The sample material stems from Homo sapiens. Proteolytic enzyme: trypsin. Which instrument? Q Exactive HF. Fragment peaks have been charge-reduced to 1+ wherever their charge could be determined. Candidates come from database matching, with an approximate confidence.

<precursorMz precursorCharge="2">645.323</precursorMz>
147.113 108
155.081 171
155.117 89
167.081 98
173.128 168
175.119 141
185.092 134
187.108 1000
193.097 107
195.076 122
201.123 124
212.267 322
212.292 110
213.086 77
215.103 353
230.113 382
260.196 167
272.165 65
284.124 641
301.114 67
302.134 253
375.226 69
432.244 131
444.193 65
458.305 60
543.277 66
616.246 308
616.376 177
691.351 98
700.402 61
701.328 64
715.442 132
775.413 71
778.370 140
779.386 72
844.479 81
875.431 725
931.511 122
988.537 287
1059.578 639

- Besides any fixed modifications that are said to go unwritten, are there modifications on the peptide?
  No, there is none to report.

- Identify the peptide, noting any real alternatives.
  DVSLPSMQGDLK
ID confidence: very high, 99%

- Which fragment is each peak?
  y1 at 147.113 | int. PS-H2O at 167.081 | int. SL-CO at 173.128 | int. PS at 185.092 | a2 at 187.108 | int. SL at 201.123 | b2 at 215.103 | y2 at 260.196 | b3-H2O at 284.124 | int. QGD at 301.114 | b3 at 302.134 | y3 at 375.226 | y4 at 432.244 | int. PSMQ at 444.193 | y5-NH3 at 543.277 | y6 at 691.351 | y7 at 778.370 | y8 at 875.431

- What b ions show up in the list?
  b2 and b3.